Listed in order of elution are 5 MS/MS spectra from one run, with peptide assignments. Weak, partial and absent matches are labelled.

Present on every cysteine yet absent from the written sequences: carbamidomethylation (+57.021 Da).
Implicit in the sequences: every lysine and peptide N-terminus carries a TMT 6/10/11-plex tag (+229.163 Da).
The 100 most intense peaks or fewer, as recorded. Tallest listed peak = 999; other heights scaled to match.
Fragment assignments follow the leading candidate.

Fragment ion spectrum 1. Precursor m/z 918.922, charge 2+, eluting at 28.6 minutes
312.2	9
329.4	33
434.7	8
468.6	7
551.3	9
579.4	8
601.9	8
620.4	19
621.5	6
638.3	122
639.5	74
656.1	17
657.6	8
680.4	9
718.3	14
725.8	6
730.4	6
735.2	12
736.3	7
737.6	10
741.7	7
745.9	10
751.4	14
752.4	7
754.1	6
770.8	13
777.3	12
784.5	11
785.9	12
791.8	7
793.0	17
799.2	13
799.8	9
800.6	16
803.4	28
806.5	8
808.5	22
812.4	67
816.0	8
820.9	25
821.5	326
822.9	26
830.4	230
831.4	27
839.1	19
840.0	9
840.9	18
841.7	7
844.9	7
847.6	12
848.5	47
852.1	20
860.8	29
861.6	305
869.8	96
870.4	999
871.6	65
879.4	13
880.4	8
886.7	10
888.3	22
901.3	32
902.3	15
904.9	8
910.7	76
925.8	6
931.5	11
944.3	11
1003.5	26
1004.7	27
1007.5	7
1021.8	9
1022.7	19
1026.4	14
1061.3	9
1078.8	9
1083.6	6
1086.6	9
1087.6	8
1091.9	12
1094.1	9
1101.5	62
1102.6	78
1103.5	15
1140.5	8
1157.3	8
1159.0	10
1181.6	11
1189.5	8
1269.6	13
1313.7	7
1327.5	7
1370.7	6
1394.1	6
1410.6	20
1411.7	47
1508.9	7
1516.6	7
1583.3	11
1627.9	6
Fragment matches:
mz,ion
870.4,precursor-H3PO4++
638.3,b4-H3PO4
1101.5,y10
329.4,y3
1004.7,y9
1003.5,y10-H3PO4
First choice: THTS[+79.9663]PPRAPSS[+79.9663]PGR - 55% or THTS[+79.9663]PPRAPS[+79.9663]SPGR - 10% or T[+79.9663]HTSPPRAPSS[+79.9663]PGR - 10%

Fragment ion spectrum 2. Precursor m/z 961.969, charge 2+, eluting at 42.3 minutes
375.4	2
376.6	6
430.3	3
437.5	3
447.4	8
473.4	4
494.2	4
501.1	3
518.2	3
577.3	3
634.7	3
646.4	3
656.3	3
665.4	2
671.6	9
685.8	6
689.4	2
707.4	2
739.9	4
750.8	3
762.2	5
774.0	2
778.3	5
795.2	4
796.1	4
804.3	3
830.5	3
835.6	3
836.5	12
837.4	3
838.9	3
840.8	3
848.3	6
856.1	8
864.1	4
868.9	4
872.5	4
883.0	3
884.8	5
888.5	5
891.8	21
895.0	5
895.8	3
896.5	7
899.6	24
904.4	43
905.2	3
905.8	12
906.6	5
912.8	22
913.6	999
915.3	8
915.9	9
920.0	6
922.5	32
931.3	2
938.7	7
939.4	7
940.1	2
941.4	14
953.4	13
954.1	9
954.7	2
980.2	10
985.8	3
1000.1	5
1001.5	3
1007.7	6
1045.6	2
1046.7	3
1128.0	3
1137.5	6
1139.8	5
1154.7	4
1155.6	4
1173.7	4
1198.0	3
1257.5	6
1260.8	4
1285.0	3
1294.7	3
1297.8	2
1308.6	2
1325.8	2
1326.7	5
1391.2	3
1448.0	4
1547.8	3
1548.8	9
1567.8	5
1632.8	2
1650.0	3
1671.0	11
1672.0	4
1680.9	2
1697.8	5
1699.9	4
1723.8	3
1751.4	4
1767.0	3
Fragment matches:
mz,ion
899.6,y6-H2O
First choice: SRSESETS[+79.9663]TMAAK - 25% or SRSESETST[+79.9663]MAAK - 15% or SRSESET[+79.9663]STMAAK - 10% or SRSES[+79.9663]ETSTMAAK - 5%

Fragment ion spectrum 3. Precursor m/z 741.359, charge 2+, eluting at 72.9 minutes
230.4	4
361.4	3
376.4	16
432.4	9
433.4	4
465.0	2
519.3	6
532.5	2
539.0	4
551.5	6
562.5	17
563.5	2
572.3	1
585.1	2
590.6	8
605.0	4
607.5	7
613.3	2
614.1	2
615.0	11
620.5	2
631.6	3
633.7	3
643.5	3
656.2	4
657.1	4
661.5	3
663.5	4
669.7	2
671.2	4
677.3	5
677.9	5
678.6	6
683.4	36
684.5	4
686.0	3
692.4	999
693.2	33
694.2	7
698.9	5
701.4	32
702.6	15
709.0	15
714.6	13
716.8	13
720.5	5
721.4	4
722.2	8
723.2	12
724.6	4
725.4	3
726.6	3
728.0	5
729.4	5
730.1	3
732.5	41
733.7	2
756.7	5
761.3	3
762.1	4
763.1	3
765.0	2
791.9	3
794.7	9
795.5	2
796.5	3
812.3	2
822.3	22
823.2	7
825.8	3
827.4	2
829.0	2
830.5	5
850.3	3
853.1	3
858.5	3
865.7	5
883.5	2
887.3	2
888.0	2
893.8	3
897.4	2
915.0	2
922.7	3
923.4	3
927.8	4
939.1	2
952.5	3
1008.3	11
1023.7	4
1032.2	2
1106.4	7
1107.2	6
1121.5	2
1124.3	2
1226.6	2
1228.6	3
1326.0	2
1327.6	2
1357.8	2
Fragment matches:
mz,ion
692.4,precursor-H3PO4++
732.5,precursor-H2O++
822.3,b6-H3PO4
823.2,b6-H3PO4 iso1
First choice: MAS[+79.9663]AYSGEK - 50% or MASAYS[+79.9663]GEK - 40%
Organism: Mus musculus

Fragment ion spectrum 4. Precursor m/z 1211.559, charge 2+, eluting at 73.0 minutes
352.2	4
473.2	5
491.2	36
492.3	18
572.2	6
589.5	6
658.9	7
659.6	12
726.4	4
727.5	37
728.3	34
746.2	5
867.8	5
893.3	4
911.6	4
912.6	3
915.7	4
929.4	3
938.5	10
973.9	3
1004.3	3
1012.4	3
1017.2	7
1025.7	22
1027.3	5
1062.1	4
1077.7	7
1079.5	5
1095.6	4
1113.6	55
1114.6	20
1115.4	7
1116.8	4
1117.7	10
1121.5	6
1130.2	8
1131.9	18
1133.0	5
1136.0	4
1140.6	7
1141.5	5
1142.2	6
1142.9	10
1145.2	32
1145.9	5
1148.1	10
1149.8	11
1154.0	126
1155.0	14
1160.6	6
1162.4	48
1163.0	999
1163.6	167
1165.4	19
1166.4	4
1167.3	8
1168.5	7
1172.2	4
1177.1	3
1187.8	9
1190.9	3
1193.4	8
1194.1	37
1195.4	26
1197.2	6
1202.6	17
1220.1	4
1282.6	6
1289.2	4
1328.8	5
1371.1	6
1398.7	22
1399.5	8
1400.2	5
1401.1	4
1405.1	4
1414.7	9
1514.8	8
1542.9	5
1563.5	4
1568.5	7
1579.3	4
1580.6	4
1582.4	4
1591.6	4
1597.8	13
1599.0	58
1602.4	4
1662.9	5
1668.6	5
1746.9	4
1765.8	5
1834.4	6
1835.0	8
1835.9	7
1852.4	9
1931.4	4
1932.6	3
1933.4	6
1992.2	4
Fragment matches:
mz,ion
1163.0,precursor-H3PO4++
1113.6,b7-H3PO4
727.5,b3-H3PO4
491.2,y5
1114.6,b7-H3PO4 iso1
911.6,b5-H3PO4
912.6,b5-H3PO4 iso1
First choice: AKS[+79.9663]PSSDSWTCADASTGR - 45% or AKSPSSDS[+79.9663]WTCADASTGR - 5%

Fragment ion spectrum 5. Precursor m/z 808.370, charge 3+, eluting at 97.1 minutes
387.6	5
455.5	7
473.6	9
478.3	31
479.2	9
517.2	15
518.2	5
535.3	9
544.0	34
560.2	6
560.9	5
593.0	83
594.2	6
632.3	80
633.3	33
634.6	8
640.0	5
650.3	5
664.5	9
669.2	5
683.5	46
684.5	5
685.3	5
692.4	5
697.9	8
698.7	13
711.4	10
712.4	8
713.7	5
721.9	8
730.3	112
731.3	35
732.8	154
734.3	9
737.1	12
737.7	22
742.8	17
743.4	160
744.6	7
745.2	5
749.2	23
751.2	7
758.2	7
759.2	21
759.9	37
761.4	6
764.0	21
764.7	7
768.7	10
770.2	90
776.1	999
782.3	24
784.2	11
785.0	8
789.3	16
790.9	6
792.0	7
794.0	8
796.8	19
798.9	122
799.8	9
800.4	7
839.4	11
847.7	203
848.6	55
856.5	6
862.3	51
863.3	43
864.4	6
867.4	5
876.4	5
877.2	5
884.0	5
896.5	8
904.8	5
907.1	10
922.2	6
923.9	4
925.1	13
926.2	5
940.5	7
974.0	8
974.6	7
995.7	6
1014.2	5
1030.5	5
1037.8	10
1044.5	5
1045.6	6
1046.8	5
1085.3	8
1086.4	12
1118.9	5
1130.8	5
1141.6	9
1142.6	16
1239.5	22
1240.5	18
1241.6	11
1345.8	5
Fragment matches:
mz,ion
776.1,precursor-H3PO4+++
847.7,y13++
732.8,b9-H3PO4++
798.9,y12++
730.3,b4
593.0,b6++ or y5
632.3,b4-H3PO4
862.3,y8
731.3,b4 iso1
544.0,b6-H3PO4++
633.3,b4-H3PO4 iso1
478.3,y4
1239.5,y11
1240.5,y11 iso1
479.2,y4 iso1
First choice: S[+79.9663]MSDPKPLS[+79.9663]PTADESSR - 65% or SMS[+79.9663]DPKPLS[+79.9663]PTADESSR - 30%
Organism: Mus musculus

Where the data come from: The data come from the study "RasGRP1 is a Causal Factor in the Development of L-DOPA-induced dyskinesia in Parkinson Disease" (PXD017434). Organism: Mus musculus. Striatum lysed in RIPA, acetone precipitated, reduced/alkylated, trypsin digested, TMT labelled and pooled; phosphopeptides enriched with Fe-NTA; nanoLC on PepMap C18 (240 min gradient), Orbitrap Fusion SPS-MS3. Conditions of this sample: material: striatum; treatment: L-DOPA; extract: phosphopeptide enrichment (Fe-NTA). Proteolysis: trypsin. Precursors were fragmented using CID; instrument: Orbitrap Fusion. Fragments were measured at unit resolution, so match them within 0.5 m/z.